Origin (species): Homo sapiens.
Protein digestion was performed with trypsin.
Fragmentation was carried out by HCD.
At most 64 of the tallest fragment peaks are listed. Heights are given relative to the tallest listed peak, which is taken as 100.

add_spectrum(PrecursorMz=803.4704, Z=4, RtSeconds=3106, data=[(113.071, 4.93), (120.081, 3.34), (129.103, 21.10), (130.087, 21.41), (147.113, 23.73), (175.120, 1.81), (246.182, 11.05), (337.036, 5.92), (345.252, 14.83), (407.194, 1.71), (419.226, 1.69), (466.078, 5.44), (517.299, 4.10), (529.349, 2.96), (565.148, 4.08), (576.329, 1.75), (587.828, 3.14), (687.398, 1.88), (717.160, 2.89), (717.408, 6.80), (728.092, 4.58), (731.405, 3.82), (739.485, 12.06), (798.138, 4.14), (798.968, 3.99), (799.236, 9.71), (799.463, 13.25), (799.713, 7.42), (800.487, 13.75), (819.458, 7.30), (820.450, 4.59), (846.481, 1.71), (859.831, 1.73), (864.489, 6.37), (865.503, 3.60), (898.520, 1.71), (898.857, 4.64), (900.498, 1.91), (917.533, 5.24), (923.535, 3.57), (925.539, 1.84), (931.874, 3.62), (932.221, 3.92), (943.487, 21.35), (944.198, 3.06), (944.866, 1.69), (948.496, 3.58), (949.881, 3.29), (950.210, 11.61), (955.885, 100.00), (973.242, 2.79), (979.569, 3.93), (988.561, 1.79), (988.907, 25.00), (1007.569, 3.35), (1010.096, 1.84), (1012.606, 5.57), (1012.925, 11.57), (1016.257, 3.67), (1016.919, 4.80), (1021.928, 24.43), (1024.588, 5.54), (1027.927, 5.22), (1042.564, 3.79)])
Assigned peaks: y1 = 147.113, y2 = 246.182, y3 = 345.252, y5 = 517.299, y7 = 687.398, y8 = 800.487, b5 = 576.329, b7 = 819.458, b8 = 948.496, b10 2+ = 587.828, b16 2+ = 900.498, b19 3+ = 728.092, b23 3+ = 865.503, b24 3+ = 898.520, b25 3+ = 917.533, b26 3+ = 955.885, b27 3+ = 988.907, b28 3+ = 1021.928, y1-H2O = 129.103, y1-NH3 = 130.087, y19-NH3 2+ = 1010.096, p-NH3 4+ = 798.968, imm. F = 120.081, b24 3+ isotope = 898.857
Candidate: FKGSRKDEILGIANNRLIRIDLAVGDVVK with an M+1 precursor (confidence 90%)
Modifications: none; Theoretical neutral mass: 3208.8408 Da; Backbone bonds with an ion: 14 of 28; From protein: Fermitin family homolog 3 (FERMT3, Q86UX7); Protein positions: 562-590; Taxon: Homo sapiens; Measured neutral mass: 3209.852 Da (M+1 peak); Residues whose order the peaks leave open: F1-R5, K6-D7, G11-R16, L17-R19, I20-D21